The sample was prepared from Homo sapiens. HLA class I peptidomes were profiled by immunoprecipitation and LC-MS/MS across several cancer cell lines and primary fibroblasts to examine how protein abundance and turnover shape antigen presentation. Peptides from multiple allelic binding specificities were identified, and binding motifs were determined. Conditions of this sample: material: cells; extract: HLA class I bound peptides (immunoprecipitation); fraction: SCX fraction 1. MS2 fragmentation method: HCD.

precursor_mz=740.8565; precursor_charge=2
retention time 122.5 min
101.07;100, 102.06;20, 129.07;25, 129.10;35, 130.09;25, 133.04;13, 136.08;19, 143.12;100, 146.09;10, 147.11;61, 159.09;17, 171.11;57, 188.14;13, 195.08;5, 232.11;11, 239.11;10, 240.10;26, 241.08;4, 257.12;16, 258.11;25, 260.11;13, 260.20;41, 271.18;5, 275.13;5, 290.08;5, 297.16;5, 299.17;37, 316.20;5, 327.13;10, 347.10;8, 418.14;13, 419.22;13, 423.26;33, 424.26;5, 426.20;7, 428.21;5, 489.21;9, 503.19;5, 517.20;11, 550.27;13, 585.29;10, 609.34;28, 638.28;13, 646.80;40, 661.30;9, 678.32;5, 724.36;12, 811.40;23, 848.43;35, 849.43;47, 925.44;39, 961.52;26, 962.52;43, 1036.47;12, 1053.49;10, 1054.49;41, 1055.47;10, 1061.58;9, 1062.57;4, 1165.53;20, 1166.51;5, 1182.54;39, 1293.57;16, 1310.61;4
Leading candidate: GLQQQ[Deamidated]NSDWYLK (moderate) / GLQQ[Deamidated]QNSDWYLK (very low)
Protein match: Ras GTPase-activating-like protein IQGAP1 (IQGAP1, P46940)
Protein positions: 337-348
Protein's organism: Homo sapiens
Ion assignments, assuming the first:
- 147.11: y1
- 260.20: y2
- 423.26: y3
- 609.34: y4
- 724.36: y5
- 811.40: y6
- 925.44: y7
- 1054.49: y8
- 1182.54: y9
- 1310.61: y10
- 171.11: b2
- 299.17: b3
- 129.10: y1-H2O
- 130.09: y1-NH3
- 1036.47: y8-H2O
- 1293.57: y10-NH3
- 646.80: y10-H2O 2+
- 143.12: a2
- 271.18: a3
- 257.12: int QQ
- 258.11: int QQ[Deamidated]
- 503.19: int NSDW
- 101.07: Imm-Q
- 136.08: Imm-Y
- 159.09: Imm-W